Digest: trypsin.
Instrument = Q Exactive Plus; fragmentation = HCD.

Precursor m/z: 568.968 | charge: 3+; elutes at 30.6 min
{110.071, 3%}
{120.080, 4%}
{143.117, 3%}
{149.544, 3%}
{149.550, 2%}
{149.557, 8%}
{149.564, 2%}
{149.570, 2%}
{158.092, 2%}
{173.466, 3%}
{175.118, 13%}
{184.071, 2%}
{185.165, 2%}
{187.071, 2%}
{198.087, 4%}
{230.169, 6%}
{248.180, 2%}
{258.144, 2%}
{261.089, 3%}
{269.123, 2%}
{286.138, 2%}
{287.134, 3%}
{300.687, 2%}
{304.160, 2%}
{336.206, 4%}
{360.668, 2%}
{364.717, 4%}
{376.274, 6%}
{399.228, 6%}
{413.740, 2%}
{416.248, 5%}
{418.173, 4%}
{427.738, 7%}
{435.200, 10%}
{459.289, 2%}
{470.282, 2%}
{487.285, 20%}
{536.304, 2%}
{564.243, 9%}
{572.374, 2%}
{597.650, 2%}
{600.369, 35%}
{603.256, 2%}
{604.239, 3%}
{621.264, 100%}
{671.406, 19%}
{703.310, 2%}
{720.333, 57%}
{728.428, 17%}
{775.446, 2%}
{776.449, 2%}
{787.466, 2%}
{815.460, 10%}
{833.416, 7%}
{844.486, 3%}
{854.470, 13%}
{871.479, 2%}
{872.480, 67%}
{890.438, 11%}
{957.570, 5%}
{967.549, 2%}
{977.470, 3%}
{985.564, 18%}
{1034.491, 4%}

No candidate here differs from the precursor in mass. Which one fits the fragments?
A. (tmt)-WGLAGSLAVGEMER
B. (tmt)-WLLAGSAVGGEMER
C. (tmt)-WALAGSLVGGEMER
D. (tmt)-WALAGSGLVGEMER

Answer: D, (tmt)-WALAGSGLVGEMER.

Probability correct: 99%
Ion assignments: 158.092 y1-NH3 | 175.118 y1 | 187.071 int GE | 230.169 tag ion | 258.144 int SGL | 261.089 int EM | 286.138 int VGE | 287.134 y2-NH3 | 304.160 y2 | 360.668 y6²⁺ | 416.248 b1 | 418.173 y3-NH3 | 435.200 y3 | 459.289 a2 | 487.285 b2 | 564.243 y4 | 572.374 a3 | 600.369 b3 | 603.256 y5-H2O | 604.239 y5-NH3 | 621.264 y5 | 671.406 b4 | 703.310 y6-NH3 | 720.333 y6 | 728.428 b5 | 787.466 a6 | 815.460 b6 | 833.416 y7 | 844.486 a7 | 854.470 b7-H2O | 872.480 b7 | 890.438 y8 | 957.570 a8 | 967.549 b8-H2O | 977.470 y9 | 985.564 b8 | 1034.491 y10